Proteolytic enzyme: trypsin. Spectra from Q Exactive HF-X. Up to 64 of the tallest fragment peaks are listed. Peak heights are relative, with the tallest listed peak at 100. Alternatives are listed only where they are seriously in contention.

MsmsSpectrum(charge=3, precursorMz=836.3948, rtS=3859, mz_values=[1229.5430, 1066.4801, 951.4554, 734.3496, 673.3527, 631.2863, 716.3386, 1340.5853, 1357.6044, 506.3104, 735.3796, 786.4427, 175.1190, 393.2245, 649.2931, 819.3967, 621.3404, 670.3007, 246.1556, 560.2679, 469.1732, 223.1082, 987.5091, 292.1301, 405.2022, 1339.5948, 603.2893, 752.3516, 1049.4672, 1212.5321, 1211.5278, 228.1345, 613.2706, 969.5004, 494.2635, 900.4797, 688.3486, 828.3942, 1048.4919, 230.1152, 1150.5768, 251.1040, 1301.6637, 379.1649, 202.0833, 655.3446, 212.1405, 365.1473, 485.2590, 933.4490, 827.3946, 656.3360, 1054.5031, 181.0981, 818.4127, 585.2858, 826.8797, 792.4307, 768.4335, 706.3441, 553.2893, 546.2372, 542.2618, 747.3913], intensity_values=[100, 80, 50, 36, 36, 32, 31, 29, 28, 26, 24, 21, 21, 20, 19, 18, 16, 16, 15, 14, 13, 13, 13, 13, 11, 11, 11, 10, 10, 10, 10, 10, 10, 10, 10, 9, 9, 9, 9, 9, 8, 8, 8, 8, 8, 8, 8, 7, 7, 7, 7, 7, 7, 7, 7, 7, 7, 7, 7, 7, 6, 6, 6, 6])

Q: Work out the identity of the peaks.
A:
y1	175.12
y2	246.16
y3	393.22
y4	506.31
y5	621.34
y6	735.38
y8	951.46
y9	1066.48
y10	1229.54
y11	1357.60
b5	560.27
b6	673.35
b7	786.44
b8	900.48
b9	987.51
b9(2+)	494.26
b10	1150.58
y7-18	818.41
y7-17	819.40
y8-18	933.45
y10-18	1211.53
y11-18	1339.59
y11-17	1340.59
y11-18(2+)	670.30
b5-18	542.26
b6-18	655.34
b7-18	768.43
b9-18	969.50
b9-18(2+)	485.26
internal NS	202.08
internal SY-28	223.11
internal LN	228.13
internal TQ	230.12
internal SY	251.10
internal YQ	292.13
internal NSY	365.15
internal SYQ	379.16
y10-18+i	1212.53

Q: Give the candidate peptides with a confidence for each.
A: SDKTQILNSYQYN[Deamidated]DTNDLFAR, 99%

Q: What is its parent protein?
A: Deoxyribonuclease-1-like 1 (DNASE1L1, Q2QDE6), residues 111 to 131 (other genes whose proteins hold it: 1).

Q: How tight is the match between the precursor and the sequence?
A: Theory gives m/z 836.3943; the error is then +0.5 ppm.